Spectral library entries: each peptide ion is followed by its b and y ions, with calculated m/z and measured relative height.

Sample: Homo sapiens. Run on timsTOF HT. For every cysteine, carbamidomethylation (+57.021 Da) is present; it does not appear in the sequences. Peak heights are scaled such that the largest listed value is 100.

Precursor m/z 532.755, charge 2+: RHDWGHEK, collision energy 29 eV
276.155 39 y2
294.167 40 b2
409.194 41 b3
413.214 34 y3
470.236 18 y4
595.274 46 b4
652.295 100 b5
656.315 74 y5
771.342 18 y6
789.354 79 b6
908.401 49 y7
918.397 87 b7

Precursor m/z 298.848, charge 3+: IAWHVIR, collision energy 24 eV
262.669 55 y4^2
288.203 39 y2
387.271 57 y3
524.330 100 y4
710.410 24 y5

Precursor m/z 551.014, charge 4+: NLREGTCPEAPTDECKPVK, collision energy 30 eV
336.177 67 b6^2
537.268 29 y9^2
570.299 70 b5
572.787 100 y10^2
613.285 77 b11^2
631.360 90 y5
671.347 39 b6
685.835 100 y12^2
875.429 44 y7
976.477 58 y8
1073.530 60 y9
1144.567 38 y10